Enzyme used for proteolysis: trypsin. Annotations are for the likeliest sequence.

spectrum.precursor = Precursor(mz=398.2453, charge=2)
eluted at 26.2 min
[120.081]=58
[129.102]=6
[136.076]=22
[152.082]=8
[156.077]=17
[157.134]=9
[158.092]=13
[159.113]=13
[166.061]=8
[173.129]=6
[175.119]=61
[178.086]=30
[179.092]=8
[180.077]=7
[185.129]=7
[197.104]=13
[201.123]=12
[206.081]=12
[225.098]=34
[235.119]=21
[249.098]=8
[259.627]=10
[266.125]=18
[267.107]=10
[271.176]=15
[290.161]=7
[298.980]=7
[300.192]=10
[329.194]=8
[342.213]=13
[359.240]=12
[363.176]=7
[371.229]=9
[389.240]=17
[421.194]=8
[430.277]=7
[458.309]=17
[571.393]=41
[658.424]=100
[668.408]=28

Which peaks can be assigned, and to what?
175.12 = y1, 359.24 = y3, 458.31 = y4, 571.39 = y5, 658.42 = y6, 225.10 = b2, 158.09 = y1-NH3, 271.18 = y2-NH3, 342.21 = y3-NH3, 197.10 = a2, 389.24 = precursor-H2O 2+, 157.13 = internal AI-CO, 173.13 = internal SL-CO, 185.13 = internal AI, 201.12 = internal SL, 300.19 = internal SLV, 371.23 = internal SLVA

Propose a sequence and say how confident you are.
HSLVAIR
Conf.: 0.99

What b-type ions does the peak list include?
b2.

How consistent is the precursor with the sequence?
The computed m/z is 398.2454; the error is therefore -0.3 ppm.